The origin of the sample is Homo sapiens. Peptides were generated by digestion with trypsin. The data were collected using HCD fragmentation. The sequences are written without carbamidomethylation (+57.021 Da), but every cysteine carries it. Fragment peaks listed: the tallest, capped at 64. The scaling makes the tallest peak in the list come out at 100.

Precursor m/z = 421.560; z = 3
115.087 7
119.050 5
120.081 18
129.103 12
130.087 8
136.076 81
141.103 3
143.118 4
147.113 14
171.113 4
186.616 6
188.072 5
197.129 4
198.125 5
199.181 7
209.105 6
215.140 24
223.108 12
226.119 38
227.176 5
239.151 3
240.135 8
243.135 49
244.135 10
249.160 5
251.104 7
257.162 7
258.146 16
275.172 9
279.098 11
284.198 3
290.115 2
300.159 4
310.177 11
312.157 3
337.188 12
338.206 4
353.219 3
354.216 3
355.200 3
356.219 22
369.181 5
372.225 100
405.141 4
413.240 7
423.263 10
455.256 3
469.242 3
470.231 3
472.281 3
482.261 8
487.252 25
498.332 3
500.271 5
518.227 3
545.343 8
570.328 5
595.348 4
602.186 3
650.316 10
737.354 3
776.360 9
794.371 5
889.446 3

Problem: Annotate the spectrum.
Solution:
129.103 y1-H2O
130.087 y1-NH3
136.076 imm(Y)
143.118 internal-LG-CO
147.113 y1
171.113 internal-LG
186.616 y3^2
198.125 internal-PQ-CO
199.181 internal-LL-CO
215.140 a2
223.108 internal-SY-CO
226.119 internal-PQ
227.176 internal-LL
243.135 b2
251.104 internal-SY
257.162 y2-H2O
258.146 y2-NH3
275.172 y2
279.098 internal-YD
284.198 internal-LLG
338.206 b3-H2O
354.216 y3-H2O
355.200 y3-NH3
356.219 b3
369.181 y6^2
372.225 y3
413.240 internal-ELLG
469.242 y4-H2O
470.231 y4-NH3
487.252 y4
595.348 b6-H2O
650.316 y5
737.354 y6
776.360 y7-H2O
794.371 y7
889.446 y8-H2O

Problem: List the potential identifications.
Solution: IELLGSYDPQK
Reliability: very high

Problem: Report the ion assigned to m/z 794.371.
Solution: m/z 794.371 is due to y7, that is, the last 7 residues (GSYDPQK), charge 1+.